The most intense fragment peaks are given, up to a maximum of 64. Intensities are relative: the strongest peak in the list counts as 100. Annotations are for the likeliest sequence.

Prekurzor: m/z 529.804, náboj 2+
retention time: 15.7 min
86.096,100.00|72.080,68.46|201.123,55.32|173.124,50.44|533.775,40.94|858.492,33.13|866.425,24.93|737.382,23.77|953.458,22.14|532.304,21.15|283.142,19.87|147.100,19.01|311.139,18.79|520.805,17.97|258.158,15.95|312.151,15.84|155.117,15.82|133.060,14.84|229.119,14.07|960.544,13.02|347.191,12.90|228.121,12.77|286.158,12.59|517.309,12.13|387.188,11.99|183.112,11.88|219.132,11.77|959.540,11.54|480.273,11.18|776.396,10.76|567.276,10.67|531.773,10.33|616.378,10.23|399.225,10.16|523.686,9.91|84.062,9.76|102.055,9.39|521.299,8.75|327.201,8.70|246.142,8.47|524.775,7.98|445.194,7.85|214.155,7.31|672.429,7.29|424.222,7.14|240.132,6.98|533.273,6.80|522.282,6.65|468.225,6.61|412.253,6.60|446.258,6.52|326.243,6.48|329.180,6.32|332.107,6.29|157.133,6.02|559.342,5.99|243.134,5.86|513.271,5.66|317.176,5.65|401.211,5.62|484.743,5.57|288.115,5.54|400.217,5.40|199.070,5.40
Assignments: 347.191 y3, 446.258 y4, 559.342 y5, 672.429 y6, 858.492 y8, 959.540 y9, 480.273 y9^2, 201.123 b2, 387.188 b4, 329.180 y3-H2O, 183.112 b2-H2O, 240.132 b3-H2O, 520.805 precursor-H2O^2, 521.299 precursor-NH3^2, 326.243 internal LLV, 72.080 immonium V, 86.096 immonium L/I, 102.055 immonium E, 960.544 y9 13C
Putative peptide: VTGELLVAEK
Reliability: secure, 99%
Modified residues: none
Calculated monoisotopic mass: 1057.6019 Da
Bond coverage: 6 of 9
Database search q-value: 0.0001
From protein: Dehydrogenase xoxF (xoxF, G4SV61)
Position in protein: 364-373
Likely interfering peptide: DSELVGVVSR [z=2] - 332.107 b3, 445.194 b4, 517.309 y5, 616.378 y6

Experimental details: Sample origin: Methylotuvimicrobium alcaliphilum 20Z. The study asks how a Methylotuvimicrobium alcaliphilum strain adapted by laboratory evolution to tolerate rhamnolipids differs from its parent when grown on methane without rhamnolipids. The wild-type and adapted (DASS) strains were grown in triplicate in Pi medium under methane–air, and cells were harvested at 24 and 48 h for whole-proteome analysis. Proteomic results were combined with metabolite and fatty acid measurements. Experimental condition: material: cells; medium: Pi medium with methane. Proteolysis was carried out with trypsin. For these measurements the instrument was 6550 iFunnel Q-TOF LC/MS.